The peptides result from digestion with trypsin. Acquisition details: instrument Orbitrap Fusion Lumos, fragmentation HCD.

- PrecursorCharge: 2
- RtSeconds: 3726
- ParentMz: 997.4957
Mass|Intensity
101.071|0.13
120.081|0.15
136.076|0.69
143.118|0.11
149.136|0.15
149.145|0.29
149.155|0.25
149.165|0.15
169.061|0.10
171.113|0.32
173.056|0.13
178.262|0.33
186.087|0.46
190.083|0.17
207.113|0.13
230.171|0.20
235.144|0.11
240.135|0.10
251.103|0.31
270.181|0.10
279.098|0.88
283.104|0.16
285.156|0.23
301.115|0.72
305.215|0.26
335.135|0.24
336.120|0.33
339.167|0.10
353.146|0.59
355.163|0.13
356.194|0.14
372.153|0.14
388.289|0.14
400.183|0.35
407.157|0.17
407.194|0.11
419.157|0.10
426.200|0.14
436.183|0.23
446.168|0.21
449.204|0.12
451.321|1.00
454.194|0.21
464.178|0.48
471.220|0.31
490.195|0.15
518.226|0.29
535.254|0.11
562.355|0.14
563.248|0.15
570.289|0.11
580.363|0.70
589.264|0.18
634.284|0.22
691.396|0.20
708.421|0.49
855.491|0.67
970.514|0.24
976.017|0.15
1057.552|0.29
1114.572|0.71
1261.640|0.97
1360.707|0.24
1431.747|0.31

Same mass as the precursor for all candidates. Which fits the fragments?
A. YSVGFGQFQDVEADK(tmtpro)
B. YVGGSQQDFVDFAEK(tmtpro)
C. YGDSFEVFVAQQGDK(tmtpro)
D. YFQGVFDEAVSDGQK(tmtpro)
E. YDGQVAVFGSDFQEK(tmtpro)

The answer is YDGQVAVFGSDFQEK(tmtpro), option E. Match counts for b and y ions: 3 for A, 2 for B, 2 for C, 1 for D and 15 for E.

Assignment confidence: 99%
Peak annotations: 451.32 -> y1; 580.36 -> y2; 708.42 -> y3; 855.49 -> y4; 970.51 -> y5; 1057.55 -> y6; 1114.57 -> y7; 1261.64 -> y8; 1360.71 -> y9; 1431.75 -> y10; 279.10 -> b2; 336.12 -> b3; 464.18 -> b4; 563.25 -> b5; 634.28 -> b6; 562.36 -> y2-H2O; 691.40 -> y3-NH3; 446.17 -> b4-H2O; 251.10 -> a2; 436.18 -> a4; 535.25 -> a5; 143.12 -> int(VA-CO); 171.11 -> int(VA); 173.06 -> int(DG); 186.09 -> int(GQ); 270.18 -> int(VAV); 285.16 -> int(GQV); 301.12 -> int(DGQ); 356.19 -> int(GQVA); 400.18 -> int(DGQV); 407.16 -> int(FGSD); 101.07 -> imm. Q; 120.08 -> imm. F; 136.08 -> imm. Y; 305.22 -> whole tag